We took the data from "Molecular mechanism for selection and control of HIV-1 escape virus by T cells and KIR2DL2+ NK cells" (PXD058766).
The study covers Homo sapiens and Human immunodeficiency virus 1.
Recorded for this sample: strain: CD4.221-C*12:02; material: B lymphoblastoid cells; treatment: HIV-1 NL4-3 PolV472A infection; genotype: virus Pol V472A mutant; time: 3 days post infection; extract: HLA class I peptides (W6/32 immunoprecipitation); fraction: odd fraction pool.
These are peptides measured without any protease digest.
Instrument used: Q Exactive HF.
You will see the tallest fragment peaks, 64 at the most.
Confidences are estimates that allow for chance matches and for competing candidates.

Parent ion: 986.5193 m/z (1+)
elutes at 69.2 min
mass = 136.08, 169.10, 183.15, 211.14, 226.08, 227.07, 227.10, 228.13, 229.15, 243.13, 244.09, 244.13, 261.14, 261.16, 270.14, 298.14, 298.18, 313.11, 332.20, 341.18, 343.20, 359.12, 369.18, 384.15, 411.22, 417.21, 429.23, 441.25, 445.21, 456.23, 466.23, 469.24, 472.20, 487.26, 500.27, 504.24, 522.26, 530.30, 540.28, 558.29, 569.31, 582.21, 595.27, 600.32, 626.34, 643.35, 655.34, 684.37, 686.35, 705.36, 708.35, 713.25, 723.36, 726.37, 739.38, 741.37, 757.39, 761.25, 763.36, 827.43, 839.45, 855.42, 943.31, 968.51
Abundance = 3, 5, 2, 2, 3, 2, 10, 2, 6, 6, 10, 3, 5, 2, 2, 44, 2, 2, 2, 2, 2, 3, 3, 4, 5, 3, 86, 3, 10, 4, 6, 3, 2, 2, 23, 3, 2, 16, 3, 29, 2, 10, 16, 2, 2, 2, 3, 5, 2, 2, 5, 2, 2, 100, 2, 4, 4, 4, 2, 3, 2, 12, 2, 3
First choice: FLPEAPAEL - 99%
PTMs: none | Molecular formula: C47H71N9O14 | Calculated monoisotopic mass: 985.5120 Da | Bonds covered: 7 of 8 | From protein: DNA replication licensing factor MCM2 (MCM2, P49736) | Species: Homo sapiens | Neutral mass: 985.512 Da | Residues whose order the peaks leave open: P3-E4
Labelled peaks: y7 (726.37) | y4 (429.23) | int PEA (298.14) | b5 (558.29) | y5 (500.27) | int PEAPAE (595.27) | a5 (530.30) | b8 (855.42) | int PE (227.10) | y2-H2O (243.13) | int PEAPA (466.23) | y7-H2O (708.35) | y2 (261.14) | y4-H2O (411.22) | int AP (169.10) | precursor-H2O (968.51) | int EAPA (369.18) | b5-H2O (540.28) | a8 (827.43) | b6 (655.34) | b4-H2O (469.24) | int LP (211.14) | b2 (261.16) | b4 (487.26) | int LP-CO (183.15) | y8 (839.45)